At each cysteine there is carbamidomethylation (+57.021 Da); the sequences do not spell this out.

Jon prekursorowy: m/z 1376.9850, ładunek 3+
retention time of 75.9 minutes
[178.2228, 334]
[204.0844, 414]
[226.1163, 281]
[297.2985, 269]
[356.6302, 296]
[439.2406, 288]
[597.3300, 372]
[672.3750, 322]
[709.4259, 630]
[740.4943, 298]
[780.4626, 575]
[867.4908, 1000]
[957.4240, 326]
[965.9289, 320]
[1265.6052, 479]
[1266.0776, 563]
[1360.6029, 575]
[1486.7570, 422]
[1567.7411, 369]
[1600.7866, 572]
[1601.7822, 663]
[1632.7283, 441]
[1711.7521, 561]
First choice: KAAPEVLASPEQYTDPSSSAVSTTGSGDTEQTYTFHGALK
Confidence in the match: 60%
Not ruled out: n/a
Precursor neutral mass: 4127.933 Da
Fragment assignments: 867.4908 (b9), 1601.7822 (b15+i), 709.4259 (b7), 780.4626 (b8), 1600.7866 (b15), 1567.7411 (y14)

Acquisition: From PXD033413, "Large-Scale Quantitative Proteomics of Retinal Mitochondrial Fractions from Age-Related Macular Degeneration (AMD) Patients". Species sampled: Homo sapiens. Sample details: material: retinal pigment epithelium, organelle-enriched fraction; clinical group: early AMD (Minnesota Grading System stage 2). Enzyme used for proteolysis: trypsin. Spectra from Orbitrap Fusion Lumos.